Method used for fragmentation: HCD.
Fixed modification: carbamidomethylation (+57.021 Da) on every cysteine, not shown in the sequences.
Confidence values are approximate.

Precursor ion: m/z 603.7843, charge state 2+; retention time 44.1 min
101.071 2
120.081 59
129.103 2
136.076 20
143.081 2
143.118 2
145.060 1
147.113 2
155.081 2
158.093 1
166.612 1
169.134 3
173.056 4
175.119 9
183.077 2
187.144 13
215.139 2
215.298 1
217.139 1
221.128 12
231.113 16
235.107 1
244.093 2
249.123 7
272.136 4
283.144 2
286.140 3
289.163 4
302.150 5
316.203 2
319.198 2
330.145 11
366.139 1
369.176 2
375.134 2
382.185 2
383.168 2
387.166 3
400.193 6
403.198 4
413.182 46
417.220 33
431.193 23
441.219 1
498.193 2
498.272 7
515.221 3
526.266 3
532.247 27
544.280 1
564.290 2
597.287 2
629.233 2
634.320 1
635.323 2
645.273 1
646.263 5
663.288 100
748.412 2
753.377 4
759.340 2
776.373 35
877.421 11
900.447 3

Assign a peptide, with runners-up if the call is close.
1. (-17.03)-QAFTIMDQNR	0.99

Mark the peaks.
* 101.071 = imm Q
* 120.081 = imm F
* 155.081 = a2
* 158.093 = y1-NH3
* 175.119 = y1
* 183.077 = b2
* 187.144 = internal TI-CO
* 215.139 = internal TI
* 221.128 = internal FT-CO
* 231.113 = internal FT-H2O
* 244.093 = internal DQ
* 249.123 = internal FT
* 272.136 = y2-NH3
* 289.163 = y2
* 302.150 = a3
* 330.145 = b3
* 375.134 = internal MDQ
* 400.193 = y3-NH3
* 403.198 = a4
* 413.182 = b4-H2O
* 417.220 = y3
* 431.193 = b4
* 515.221 = y4-NH3
* 526.266 = b5-H2O
* 532.247 = y4
* 544.280 = b5
* 645.273 = y5-H2O
* 646.263 = y5-NH3
* 663.288 = y5
* 759.340 = y6-NH3
* 776.373 = y6
* 877.421 = y7

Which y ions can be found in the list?
y1, y2, y3, y4, y5, y6 and y7.